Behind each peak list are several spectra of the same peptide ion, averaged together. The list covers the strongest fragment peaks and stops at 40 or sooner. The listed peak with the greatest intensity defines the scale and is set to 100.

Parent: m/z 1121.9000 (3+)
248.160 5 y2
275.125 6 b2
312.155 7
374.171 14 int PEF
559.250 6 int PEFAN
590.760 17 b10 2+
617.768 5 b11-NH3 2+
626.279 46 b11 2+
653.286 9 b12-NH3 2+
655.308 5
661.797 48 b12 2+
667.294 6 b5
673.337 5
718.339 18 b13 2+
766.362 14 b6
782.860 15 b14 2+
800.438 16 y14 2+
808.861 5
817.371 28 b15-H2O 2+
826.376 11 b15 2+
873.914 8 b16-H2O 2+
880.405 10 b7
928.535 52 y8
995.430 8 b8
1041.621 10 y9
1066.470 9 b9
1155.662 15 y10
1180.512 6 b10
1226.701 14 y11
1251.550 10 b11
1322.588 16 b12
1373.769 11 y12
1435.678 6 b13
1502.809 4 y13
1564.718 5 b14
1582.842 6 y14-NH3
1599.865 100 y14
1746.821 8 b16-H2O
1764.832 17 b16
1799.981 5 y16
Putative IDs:
1. HHQTYVNN[Deamidated]ANAALESLPEFANLPVEELITK - fair
2. HHQTYVN[Deamidated]NANAALESLPEFANLPVEELITK - speculative
Protein: Superoxide dismutase [Mn] (sodA, P00448); Taxon: Escherichia coli

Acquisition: Species sampled: Escherichia coli. Which fragmentation method? HCD.